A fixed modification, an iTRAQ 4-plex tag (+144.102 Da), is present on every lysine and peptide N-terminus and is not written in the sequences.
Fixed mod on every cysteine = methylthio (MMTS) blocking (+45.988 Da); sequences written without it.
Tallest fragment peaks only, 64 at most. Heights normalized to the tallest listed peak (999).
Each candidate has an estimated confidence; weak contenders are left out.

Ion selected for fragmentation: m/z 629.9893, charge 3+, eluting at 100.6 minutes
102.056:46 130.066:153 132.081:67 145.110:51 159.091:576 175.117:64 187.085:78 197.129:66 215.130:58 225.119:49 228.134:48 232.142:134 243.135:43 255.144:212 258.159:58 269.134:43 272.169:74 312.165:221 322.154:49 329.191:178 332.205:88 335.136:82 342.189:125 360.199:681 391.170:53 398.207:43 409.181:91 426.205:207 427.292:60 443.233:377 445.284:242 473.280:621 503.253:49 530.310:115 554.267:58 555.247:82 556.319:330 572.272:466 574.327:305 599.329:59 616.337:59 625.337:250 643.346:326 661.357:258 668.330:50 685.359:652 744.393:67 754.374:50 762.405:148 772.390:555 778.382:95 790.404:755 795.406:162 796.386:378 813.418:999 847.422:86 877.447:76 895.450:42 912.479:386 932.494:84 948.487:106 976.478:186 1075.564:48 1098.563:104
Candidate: SQITSEWVQLENGPR, 99%
PTMs: only the fixed ones
Chemical formula: C79[13C]3H130N23[15N]O27
Explained intensity: 83%
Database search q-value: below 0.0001
Residues the ladder does not order: none
Explained peaks: 145.11: cleaved tag, 159.09: Imm-W, 175.12: y1, 228.13: int(VQ), 232.14: b1, 255.14: y2-NH3, 272.17: y2, 312.17: y3-NH3, 329.19: y3, 332.21: a2, 342.19: b2-H2O, 360.20: b2, 398.21: y7-H2O 2+, 426.21: y4-NH3, 443.23: y4, 445.28: a3, 473.28: b3, 554.27: y5-H2O, 555.25: y5-NH3, 556.32: b4-H2O, 572.27: y5, 574.33: b4, 643.35: b5-H2O, 661.36: b5, 668.33: y6-NH3, 685.36: y6, 762.41: a6, 772.39: b6-H2O, 790.40: b6, 795.41: y7-H2O, 796.39: y7-NH3, 813.42: y7, 895.45: y8-NH3, 912.48: y8, 948.49: a7, 976.48: b7, 1098.56: y9

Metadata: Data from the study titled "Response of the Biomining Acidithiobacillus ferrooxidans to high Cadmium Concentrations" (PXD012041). Origin (species): Acidithiobacillus ferrooxidans ATCC 53993. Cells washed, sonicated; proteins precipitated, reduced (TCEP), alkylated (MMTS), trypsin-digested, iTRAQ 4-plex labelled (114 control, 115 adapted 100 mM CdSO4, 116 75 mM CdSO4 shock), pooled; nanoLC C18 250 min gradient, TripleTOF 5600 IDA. The sample: strain: ATCC 53993; material: cells; itraq mix: control (114), adapted to 100 mM CdSO4 (115), 60 min shock in 75 mM CdSO4 (116). Protease: trypsin. Spectrometer: TripleTOF 5600.